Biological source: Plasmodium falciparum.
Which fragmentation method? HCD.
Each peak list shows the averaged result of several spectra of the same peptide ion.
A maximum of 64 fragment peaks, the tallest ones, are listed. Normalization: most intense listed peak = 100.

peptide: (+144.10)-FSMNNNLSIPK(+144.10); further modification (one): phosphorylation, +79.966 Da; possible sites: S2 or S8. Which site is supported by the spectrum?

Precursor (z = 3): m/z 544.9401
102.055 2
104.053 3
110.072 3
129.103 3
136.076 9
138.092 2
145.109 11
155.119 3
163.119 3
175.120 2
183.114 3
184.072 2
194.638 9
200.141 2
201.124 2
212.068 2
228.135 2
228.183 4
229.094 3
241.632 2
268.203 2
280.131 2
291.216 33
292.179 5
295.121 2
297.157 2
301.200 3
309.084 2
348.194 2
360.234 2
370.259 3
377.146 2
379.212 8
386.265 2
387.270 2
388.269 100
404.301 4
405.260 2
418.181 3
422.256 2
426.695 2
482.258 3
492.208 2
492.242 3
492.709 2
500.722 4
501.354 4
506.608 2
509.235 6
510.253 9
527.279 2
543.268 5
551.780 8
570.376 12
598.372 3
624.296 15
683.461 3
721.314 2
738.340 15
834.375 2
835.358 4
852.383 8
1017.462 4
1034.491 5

S8 accounts for b3 at 510.253, b4 at 624.296 and b5 at 738.340, which S2 cannot do. S8 is the modified position, so the peptide reads (+144.10)-FSMNNNLS(+79.97)IPK(+144.10).

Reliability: very strong, 99%
Marked peaks:
104.053 → Imm-M
145.109 → cleaved tag
194.638 → y2(2+)
200.141 → int. NL-CO
228.135 → int. NL
229.094 → int. NN
291.216 → y1
292.179 → b1
370.259 → y2-H2O
379.212 → b2
388.269 → y2
482.258 → a3
492.242 → b3-H2O
501.354 → y3
510.253 → b3
570.376 → y4-H3PO4
624.296 → b4
683.461 → y5-H3PO4
721.314 → b5-NH3
738.340 → b5
834.375 → b6-H2O
835.358 → b6-NH3
852.383 → b6
1034.491 → b8-H3PO4